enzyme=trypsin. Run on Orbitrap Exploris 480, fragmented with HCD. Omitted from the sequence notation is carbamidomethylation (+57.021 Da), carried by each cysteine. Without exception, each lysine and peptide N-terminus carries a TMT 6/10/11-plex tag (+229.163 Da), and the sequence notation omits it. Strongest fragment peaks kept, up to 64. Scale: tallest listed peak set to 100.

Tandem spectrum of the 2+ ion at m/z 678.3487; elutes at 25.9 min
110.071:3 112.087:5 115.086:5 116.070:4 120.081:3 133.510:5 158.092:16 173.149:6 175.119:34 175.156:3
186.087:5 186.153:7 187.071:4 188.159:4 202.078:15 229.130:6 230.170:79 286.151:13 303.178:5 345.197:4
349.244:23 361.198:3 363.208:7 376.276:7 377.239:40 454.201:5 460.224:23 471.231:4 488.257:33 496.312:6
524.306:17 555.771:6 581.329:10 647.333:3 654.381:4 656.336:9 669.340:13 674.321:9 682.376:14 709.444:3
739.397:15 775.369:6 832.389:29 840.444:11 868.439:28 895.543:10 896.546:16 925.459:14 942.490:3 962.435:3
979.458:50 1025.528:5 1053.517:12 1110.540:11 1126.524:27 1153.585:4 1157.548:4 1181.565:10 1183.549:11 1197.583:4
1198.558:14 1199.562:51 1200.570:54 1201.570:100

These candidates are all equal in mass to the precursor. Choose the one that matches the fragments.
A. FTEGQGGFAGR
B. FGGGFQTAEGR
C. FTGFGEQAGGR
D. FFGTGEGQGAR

D (FFGTGEGQGAR).

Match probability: 0.99
Explained peaks: 112.09 = imm. R-NH3, 120.08 = imm. F, 158.09 = y1-NH3, 175.12 = y1, 186.09 = int. GQ, 187.07 = int. GE, 229.13 = y2-NH3, 230.17 = tag ion, 286.15 = y3-NH3, 303.18 = y3, 349.24 = a1, 377.24 = b1, 471.23 = y5-NH3, 488.26 = y5, 496.31 = a2, 524.31 = b2, 581.33 = b3, 654.38 = a4, 669.34 = precursor-H2O^2, 674.32 = y7, 682.38 = b4, 739.40 = b5, 775.37 = y8, 832.39 = y9, 840.44 = a6, 868.44 = b6, 925.46 = b7, 962.44 = y10-NH3, 979.46 = y10, 1025.53 = a8, 1053.52 = b8, 1110.54 = b9